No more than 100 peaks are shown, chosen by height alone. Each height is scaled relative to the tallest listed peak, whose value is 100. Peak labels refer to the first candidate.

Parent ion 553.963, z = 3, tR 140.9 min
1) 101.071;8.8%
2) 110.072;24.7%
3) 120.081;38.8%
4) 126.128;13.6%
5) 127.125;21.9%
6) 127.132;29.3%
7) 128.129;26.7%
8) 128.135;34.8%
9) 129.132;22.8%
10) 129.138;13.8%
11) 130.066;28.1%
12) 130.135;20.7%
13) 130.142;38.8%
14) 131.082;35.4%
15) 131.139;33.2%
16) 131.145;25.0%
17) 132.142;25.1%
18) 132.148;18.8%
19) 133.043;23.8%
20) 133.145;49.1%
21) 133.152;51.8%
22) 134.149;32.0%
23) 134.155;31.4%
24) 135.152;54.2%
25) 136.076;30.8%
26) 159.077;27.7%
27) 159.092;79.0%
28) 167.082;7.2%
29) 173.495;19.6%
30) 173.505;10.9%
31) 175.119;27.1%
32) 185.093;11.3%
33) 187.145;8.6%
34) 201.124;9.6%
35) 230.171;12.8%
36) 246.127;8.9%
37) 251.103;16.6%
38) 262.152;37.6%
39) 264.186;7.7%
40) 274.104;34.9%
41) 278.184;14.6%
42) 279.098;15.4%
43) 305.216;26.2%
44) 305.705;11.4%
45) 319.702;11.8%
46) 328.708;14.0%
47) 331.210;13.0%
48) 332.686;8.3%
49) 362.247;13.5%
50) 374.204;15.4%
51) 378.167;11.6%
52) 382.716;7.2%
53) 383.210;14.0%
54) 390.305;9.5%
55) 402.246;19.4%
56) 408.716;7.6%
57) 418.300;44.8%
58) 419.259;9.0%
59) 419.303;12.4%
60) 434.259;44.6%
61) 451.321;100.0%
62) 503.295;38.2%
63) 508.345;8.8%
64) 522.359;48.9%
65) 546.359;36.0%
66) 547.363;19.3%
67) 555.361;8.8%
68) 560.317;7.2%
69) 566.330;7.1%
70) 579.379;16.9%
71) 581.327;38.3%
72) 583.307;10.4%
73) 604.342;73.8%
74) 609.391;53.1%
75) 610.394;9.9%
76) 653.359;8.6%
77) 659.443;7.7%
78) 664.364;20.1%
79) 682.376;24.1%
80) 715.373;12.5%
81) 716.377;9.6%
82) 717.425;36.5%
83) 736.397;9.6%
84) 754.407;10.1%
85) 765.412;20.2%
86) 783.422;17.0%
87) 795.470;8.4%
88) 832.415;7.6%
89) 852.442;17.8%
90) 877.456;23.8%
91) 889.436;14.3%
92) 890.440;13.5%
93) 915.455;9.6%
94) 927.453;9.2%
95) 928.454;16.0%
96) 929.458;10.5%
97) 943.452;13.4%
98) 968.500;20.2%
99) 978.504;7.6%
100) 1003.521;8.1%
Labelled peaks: 175.12: y1, 331.21: y3, 402.25: y4, 503.30: y5, 604.34: y6, 717.43: y7, 877.46: y8, 978.50: y9, 434.26: b1, 581.33: b2, 682.38: b3, 783.42: b4, 943.45: b5, 664.36: b3-18, 765.41: b4-18, 915.46: a5, 120.08: imm F, 133.04: imm C(cam), 305.22: tag ion, 126.13: reporter, 127.13: reporter, 127.13: reporter, 128.13: reporter, 128.14: reporter, 129.13: reporter, 129.14: reporter, 130.14: reporter, 130.14: reporter, 131.14: reporter, 131.15: reporter, 132.14: reporter, 132.15: reporter, 133.15: reporter, 133.15: reporter, 134.15: reporter, 134.16: reporter, 135.15: reporter
Top candidate: [+304.2071]-EFTTC[+57.0215]LTTAGVR
Est. probability: 99%
Alternatives: none in contention
Molecular formula: C65[13C]7H119N17[15N]2O23S | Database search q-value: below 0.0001 | Protein match: Protein FAM114A2 (Fam114a2, Q8VE88) | Protein positions: 430-441 | Taxon: Mus musculus | Measured neutral mass: 1658.867 Da | Residues whose order the peaks leave open: G10-V11

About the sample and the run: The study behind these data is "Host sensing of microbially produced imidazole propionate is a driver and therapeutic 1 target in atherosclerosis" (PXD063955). The sample comes from Mus musculus. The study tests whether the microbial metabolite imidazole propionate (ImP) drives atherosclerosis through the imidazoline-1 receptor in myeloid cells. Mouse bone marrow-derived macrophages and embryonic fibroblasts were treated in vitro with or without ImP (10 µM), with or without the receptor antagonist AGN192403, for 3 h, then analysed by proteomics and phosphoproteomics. Digestion: trypsin. Note that the data were acquired on Orbitrap Fusion with HCD fragmentation.